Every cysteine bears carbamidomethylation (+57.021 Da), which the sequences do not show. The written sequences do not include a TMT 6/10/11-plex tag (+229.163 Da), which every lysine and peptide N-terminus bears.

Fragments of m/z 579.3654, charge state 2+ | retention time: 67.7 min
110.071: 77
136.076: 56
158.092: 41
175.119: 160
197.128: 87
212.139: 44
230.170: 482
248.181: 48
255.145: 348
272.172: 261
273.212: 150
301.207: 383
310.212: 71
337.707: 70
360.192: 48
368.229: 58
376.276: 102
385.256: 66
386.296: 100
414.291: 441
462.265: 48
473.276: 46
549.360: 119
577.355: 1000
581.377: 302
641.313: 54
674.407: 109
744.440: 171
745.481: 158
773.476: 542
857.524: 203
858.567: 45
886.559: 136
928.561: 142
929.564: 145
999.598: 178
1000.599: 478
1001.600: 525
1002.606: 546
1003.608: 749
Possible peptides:
  ALYPVIPR [near certain]
Formula: C53[13C]4H93N12[15N]O12
Theoretical neutral mass: 1156.7171 Da
Precursor mass error: -0.8 ppm
Intensity explained: 64%
Bond coverage: 7 of 7
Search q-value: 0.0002
Protein: Polyribonucleotide nucleotidyltransferase 1, mitochondrial (PNPT1, Q8TCS8)
Position in protein: 457-464
Organism: Homo sapiens
Measured neutral mass: 1156.716 Da
Order not fixed by the main ion series: none
Interpreted peaks: 175.119 [y1], 272.172 [y2], 385.256 [y3], 581.377 [y5], 744.440 [y6], 857.524 [y7], 301.207 [b1], 414.291 [b2], 577.355 [b3], 674.407 [b4], 773.476 [b5], 886.559 [b6], 158.092 [y1-NH3], 255.145 [y2-NH3], 368.229 [y3-NH3], 273.212 [a1], 386.296 [a2], 549.360 [a3], 745.481 [a5], 858.567 [a6], 197.128 [PV internal], 310.212 [PVI internal], 360.192 [YPV internal], 473.276 [LYPV internal], 136.076 [imm(Y)], 230.170 [tag ion]

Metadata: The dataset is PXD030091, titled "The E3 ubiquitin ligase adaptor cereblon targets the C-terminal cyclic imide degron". The study covers Homo sapiens and Bos taurus. Proteins were proteolysed with trypsin. Instrument: Orbitrap Fusion Lumos, HCD.